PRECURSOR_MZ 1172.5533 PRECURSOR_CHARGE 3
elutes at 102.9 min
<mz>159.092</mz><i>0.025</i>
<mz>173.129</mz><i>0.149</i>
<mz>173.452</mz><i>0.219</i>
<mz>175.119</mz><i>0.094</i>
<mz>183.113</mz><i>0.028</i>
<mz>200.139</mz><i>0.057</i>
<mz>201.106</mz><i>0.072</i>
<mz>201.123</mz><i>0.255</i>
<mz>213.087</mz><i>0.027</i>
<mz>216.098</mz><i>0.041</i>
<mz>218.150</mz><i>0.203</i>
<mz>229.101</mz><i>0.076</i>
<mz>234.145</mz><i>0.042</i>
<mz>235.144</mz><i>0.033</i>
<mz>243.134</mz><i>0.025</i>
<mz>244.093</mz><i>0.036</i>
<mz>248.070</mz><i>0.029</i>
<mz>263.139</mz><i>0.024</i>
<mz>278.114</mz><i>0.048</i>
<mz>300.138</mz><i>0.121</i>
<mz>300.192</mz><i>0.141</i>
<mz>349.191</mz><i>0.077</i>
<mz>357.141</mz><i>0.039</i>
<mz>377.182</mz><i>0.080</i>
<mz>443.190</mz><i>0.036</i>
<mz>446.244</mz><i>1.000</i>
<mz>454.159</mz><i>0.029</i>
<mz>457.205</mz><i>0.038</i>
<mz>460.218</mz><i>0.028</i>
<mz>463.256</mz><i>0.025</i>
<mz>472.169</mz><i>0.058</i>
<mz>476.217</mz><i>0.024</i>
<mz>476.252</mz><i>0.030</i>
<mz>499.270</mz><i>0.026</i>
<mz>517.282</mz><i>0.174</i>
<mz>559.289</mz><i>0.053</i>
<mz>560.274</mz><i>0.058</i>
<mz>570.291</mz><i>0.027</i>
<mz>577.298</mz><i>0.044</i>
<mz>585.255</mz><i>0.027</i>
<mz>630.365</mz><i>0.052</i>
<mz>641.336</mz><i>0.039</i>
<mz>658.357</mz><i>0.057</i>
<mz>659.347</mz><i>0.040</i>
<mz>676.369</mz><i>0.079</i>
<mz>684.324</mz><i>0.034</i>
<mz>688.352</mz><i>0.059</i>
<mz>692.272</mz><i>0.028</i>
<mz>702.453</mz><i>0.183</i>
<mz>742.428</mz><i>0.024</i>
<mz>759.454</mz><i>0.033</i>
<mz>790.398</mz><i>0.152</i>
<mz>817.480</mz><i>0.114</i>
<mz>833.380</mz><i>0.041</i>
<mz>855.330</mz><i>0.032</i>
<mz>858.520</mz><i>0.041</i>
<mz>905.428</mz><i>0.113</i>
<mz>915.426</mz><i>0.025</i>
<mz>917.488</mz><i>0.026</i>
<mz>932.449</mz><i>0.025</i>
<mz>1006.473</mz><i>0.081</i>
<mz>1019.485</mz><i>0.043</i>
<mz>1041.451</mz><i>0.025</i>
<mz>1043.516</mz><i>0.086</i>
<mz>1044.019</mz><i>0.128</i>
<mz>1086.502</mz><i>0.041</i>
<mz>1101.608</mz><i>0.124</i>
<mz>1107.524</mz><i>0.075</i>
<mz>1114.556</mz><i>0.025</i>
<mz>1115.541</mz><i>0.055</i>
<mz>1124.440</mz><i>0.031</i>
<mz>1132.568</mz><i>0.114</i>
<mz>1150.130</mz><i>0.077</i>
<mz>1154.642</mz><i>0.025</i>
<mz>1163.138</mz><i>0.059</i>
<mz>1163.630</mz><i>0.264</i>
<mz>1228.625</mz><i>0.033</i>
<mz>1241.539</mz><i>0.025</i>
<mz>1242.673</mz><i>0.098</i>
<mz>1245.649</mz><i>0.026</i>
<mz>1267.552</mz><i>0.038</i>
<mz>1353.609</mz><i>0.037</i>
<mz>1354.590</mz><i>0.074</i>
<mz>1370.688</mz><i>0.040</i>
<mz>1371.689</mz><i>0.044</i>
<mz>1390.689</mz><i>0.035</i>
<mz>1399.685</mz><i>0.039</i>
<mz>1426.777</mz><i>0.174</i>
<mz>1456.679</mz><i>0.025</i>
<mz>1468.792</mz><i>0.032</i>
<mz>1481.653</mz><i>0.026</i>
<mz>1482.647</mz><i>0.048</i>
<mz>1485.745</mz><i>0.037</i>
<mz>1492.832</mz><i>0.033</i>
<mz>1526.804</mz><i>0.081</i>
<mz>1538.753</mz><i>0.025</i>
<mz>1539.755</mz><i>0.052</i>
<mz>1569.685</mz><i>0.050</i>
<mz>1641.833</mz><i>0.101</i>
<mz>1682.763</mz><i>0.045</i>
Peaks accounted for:
a2 173.129
b2-H2O 183.113
y2-H2O 200.139
PM-CO internal 201.106
b2 201.123
SGA internal 216.098
y2 218.150
PM internal 229.101
VY-CO internal 235.144
SC[+57.0215] internal 248.070
VY internal 263.139
YN internal 278.114
APM internal 300.138
b3 300.192
y3 349.191
VYN internal 377.182
NVND internal 443.190
y4 446.244
NDNI internal 457.205
b4 463.256
VVYN internal 476.252
y5 517.282
b5-H2O 559.289
b5-NH3 560.274
b5 577.298
y6 630.365
b6-H2O 658.357
b6-NH3 659.347
b6 676.369
b8 905.428
y9 1006.473
b9 1019.485
y10 1107.524
b10-H2O 1114.556
b10-NH3 1115.541
b10 1132.568
b11-NH3 1228.625
b11 1245.649
y11 1267.552
y12 1354.590
b13-H2O 1399.685
y14 1482.647
y15 1569.685
y16 1682.763
Candidate: TVVYNVNDNILDGSETVISGASC[+57.0215]TTN[+0.9840]C[+57.0215]LAPMAK
Match confidence: confident
Chemical formula: C146H239N39O55S3
Calculated mass: 3514.6266 Da
Precursor mass error: +3.3 ppm
Explained intensity: 55%
Protein's organism: Fusobacterium nucleatum
Observed mass: 3514.638 Da

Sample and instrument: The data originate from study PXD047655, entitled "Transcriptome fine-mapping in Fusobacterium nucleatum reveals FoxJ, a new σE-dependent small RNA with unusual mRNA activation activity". Species: Fusobacterium nucleatum subsp. nucleatum ATCC 23726. Recorded for this sample: strain: ATCC 23726; material: cells; genome: NZ_CP028109.1. The sample was digested using trypsin. Instrument: Orbitrap Fusion (fragmentation by HCD).